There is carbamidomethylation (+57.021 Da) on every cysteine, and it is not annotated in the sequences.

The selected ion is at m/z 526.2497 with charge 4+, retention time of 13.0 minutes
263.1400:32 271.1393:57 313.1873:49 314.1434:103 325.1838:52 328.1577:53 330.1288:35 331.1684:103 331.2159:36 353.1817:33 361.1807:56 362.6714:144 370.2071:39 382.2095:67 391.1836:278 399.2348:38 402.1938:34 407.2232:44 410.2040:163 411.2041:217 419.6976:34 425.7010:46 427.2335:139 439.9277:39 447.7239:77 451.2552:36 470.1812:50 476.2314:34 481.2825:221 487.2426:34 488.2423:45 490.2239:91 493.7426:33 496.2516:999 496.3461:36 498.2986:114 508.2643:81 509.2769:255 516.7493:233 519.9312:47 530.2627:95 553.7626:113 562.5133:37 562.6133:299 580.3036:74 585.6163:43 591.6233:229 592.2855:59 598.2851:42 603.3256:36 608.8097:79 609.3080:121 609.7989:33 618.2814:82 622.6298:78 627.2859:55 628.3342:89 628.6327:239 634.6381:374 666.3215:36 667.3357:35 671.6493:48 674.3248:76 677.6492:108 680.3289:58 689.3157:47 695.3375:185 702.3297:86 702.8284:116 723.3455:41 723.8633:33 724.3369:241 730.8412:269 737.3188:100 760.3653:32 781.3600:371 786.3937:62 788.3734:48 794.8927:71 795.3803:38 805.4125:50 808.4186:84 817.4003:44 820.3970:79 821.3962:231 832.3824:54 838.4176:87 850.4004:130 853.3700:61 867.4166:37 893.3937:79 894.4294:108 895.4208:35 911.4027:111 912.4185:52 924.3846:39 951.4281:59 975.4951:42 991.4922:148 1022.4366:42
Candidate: AEESPKGPAEDPLGPHEGER
Reliability: 0.99
Close rivals: none in contention
PTMs: none | Theoretical neutral mass: 2100.9712 Da | Precursor error: -0.7 ppm | Intensity explained: 50% | Cleavages seen: 16 of 19 | Protein match: Transcriptional regulator, MarR family (MXAN_6592, Q1CY10) | Residues: 3-22 | Observed mass: 2100.970 Da | Order not shown by the fragments: P8-A9, G18-R20
Explained peaks: internal SPK (313.1873), y5^2 (314.1434), b3 (330.1288), y9^3 (331.1684), y3 (361.1807), y6^2 (362.6714), internal SPKG (370.2071), y7^2 (391.1836), b9-17^2 (425.7010), y8^2 (447.7239), y18^4 (476.2314), y9-18^2 (487.2426), y4 (490.2239), y9^2 (496.2516), y15^3 (530.2627), y10^2 (553.7626), y16^3 (562.6133), internal PKGPAE (580.3036), y17^3 (591.6233), y11^2 (618.2814), y5 (627.2859), y18^3 (634.6381), y19^3 (677.6492), y13^2 (702.3297), y13^2 iso1 (702.8284), y6 (724.3369), y14^2 (730.8412), y7 (781.3600), y15^2 (794.8927), b9-17 (850.4004), b9 (867.4166), y8 (894.4294), y9 (991.4922)

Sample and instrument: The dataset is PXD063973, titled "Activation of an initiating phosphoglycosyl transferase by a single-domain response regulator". Species: Myxococcus xanthus DK 1622. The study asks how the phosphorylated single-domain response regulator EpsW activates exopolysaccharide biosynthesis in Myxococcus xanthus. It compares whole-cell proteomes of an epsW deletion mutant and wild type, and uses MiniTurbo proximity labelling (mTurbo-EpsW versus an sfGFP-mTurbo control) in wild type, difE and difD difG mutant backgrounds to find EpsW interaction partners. Recorded for this sample: strain: DK1622 background; material: cells. Peptides were generated by digestion with trypsin. Spectra from Orbitrap Exploris 480, fragmentation method HCD.